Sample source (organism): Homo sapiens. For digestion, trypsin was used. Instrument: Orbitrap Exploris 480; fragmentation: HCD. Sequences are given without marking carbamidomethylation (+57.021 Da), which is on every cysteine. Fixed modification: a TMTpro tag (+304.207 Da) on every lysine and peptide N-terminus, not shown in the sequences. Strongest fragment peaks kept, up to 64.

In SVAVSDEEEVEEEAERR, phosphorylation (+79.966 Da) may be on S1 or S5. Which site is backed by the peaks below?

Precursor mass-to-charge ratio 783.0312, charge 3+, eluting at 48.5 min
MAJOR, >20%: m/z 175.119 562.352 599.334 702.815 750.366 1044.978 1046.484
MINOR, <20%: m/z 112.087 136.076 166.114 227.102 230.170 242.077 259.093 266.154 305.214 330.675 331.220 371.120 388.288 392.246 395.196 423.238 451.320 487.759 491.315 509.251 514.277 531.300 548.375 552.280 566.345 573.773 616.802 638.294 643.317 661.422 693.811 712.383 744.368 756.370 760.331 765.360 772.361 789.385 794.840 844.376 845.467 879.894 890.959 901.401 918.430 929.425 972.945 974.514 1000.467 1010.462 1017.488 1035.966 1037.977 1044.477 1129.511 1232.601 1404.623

S5 bears the modification, and the peptide is SVAVS[+79.9663]DEEEVEEEAERR. It is S5, and not S1, that fits b1 at 392.246, b2 at 491.315 and b3 at 562.352.

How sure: 0.90
Labelled peaks:
* 112.087 = imm. R-NH3
* 166.114 = y2^2
* 175.119 = y1
* 259.093 = internal EE
* 266.154 = y4^2
* 305.214 = cleaved tag
* 330.675 = y5^2
* 331.220 = y2
* 392.246 = b1
* 395.196 = y6^2
* 491.315 = b2
* 509.251 = y8^2
* 514.277 = y4-NH3
* 531.300 = y4
* 562.352 = b3
* 573.773 = y9^2
* 638.294 = y10^2
* 643.317 = y5-NH3
* 661.422 = b4
* 693.811 = y11-H2O^2
* 702.815 = y11^2
* 750.366 = prec-H3PO4^3
* 760.331 = y12^2
* 772.361 = y6-NH3
* 789.385 = y6
* 794.840 = y13-H3PO4^2
* 844.376 = y14-H3PO4^2
* 845.467 = b6-H3PO4
* 879.894 = y15-H3PO4^2
* 901.401 = y7-NH3
* 918.430 = y7
* 929.425 = y16-H3PO4^2
* 974.514 = b7-H3PO4
* 1000.467 = y8-NH3
* 1017.488 = y8
* 1129.511 = y9-NH3
* 1232.601 = b9-H3PO4
* 1404.623 = y11